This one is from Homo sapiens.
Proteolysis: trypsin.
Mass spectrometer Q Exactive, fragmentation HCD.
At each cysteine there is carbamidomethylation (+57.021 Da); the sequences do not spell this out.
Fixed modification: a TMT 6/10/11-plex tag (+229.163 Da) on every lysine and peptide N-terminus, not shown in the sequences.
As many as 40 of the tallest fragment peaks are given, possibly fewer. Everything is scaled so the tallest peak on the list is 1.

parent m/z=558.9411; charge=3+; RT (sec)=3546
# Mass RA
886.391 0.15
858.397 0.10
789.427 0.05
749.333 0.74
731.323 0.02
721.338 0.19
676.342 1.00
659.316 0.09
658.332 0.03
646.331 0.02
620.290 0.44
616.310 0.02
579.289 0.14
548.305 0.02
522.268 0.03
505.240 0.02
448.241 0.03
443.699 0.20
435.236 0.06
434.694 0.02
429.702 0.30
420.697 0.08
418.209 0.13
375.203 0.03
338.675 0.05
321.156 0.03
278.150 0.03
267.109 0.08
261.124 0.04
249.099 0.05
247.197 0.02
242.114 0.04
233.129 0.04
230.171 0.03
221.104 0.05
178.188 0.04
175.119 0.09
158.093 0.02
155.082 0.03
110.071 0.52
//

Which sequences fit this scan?
W[Dioxidation]GDEHIPGSPYR
Posterior probability: 0.90

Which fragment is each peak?
y1 (175.119), y3 (435.236), y4 (522.268), y5 (579.289), y6 (676.342), y6++ (338.675), y7 (789.427), b1 (448.241), b3 (620.290), b4 (749.333), b5 (886.391), b5++ (443.699), y1-NH3 (158.093), y2-NH3 (321.156), y3-NH3 (418.209), y4-NH3 (505.240), y6-H2O (658.332), y6-NH3 (659.316), b4-H2O (731.323), b5-H2O++ (434.694), a4 (721.338), a5 (858.397), PG internal (155.082), PY-CO internal (233.129), PGS internal (242.114), EH-H2O internal (249.099), PY internal (261.124), EH internal (267.109), Imm-H (110.071), intact tag (230.171)

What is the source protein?
Filamin-A (FLNA, P21333), residues 2632 to 2643.

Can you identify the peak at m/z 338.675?
The ion y6++ accounts for m/z 338.675: the last 6 residues (PGSPYR), charge 2+.